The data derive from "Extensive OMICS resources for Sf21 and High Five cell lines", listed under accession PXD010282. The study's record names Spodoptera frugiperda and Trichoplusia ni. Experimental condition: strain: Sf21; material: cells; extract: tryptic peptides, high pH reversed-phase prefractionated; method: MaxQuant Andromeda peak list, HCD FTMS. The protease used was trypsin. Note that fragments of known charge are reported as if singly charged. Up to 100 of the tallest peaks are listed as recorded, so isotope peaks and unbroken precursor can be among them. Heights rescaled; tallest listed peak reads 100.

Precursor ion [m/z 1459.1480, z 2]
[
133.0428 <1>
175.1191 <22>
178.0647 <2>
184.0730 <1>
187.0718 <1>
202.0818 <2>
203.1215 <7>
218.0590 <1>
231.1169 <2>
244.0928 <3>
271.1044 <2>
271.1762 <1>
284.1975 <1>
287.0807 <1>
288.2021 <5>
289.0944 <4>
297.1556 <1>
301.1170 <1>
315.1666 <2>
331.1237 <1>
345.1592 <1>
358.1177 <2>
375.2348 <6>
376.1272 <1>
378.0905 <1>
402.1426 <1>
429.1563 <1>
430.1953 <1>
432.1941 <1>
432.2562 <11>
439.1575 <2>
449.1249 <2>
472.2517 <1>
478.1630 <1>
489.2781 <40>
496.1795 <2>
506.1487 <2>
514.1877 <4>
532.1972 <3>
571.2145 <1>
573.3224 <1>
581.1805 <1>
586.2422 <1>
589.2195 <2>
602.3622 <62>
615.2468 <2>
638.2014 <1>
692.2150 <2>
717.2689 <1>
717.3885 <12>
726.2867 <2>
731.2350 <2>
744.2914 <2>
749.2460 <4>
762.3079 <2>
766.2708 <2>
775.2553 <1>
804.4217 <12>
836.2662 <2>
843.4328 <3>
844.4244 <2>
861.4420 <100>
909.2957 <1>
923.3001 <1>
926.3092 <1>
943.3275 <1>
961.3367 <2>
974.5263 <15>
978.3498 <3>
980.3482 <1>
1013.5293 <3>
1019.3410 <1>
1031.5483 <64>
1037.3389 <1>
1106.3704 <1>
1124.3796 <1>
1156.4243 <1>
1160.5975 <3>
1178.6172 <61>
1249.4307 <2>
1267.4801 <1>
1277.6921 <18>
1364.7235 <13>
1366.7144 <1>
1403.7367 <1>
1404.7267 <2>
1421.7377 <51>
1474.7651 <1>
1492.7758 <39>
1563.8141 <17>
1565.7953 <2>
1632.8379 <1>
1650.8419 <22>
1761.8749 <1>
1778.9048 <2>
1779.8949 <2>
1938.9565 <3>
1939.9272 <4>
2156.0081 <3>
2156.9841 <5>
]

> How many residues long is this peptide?
Residues: 31.

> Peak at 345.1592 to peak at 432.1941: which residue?
The spacing of 87.0349 matches serine (S), whose residue mass is 87.0320.

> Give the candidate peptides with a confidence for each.
MVGGSSGGEGC[+57.0215]C[+57.0215]QSAAGSVFGIGSDIGGSIR (99%)

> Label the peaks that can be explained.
{"175.1191": "y1", "288.2021": "y2", "375.2348": "y3", "432.2562": "y4", "489.2781": "y5", "602.3622": "y6", "717.3885": "y7", "804.4217": "y8", "861.4420": "y9", "974.5263": "y10", "1031.5483": "y11", "1178.6172": "y12", "1277.6921": "y13", "1364.7235": "y14", "1421.7377": "y15", "1492.7758": "y16", "1563.8141": "y17", "1650.8419": "y18", "1778.9048": "y19", "231.1169": "b2", "345.1592": "b4", "432.1941": "b5", "762.3079": "b9", "271.1762": "y2-NH3", "472.2517": "y5-NH3", "843.4328": "y9-H2O", "844.4244": "y9-NH3", "1013.5293": "y11-H2O", "1160.5975": "y12-H2O", "1403.7367": "y15-H2O", "1474.7651": "y16-H2O", "1632.8379": "y18-H2O", "1761.8749": "y19-NH3", "744.2914": "b9-H2O", "1249.4307": "b13-H2O", "203.1215": "a2", "184.0730": "internal GGS-H2O", "187.0718": "internal GE", "202.0818": "internal GGS", "218.0590": "internal GC[+57.0215]", "244.0928": "internal GGE", "289.0944": "internal C[+57.0215]Q", "301.1170": "internal GGEG", "315.1666": "internal AGSV", "331.1237": "internal SGGE", "358.1177": "internal C[+57.0215]QS-H2O", "376.1272": "internal C[+57.0215]QS", "378.0905": "internal GC[+57.0215]C[+57.0215]", "449.1249": "internal C[+57.0215]C[+57.0215]Q", "506.1487": "internal GC[+57.0215]C[+57.0215]Q", "133.0428": "immonium C(cam)", "1779.8949": "y19 M+1"}

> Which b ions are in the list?
b2, b4, b5 and b9.

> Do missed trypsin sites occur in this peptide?
No, none.

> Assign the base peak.
Identity of m/z 861.4420: y9 - the last 9 residues (GSDIGGSIR), charge 1+.

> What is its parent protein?
SFRICE_011556 (SFRICE_011556, A0A2H1VC32, Spodoptera frugiperda), residues 204 to 234 (other genes whose proteins hold it: 1).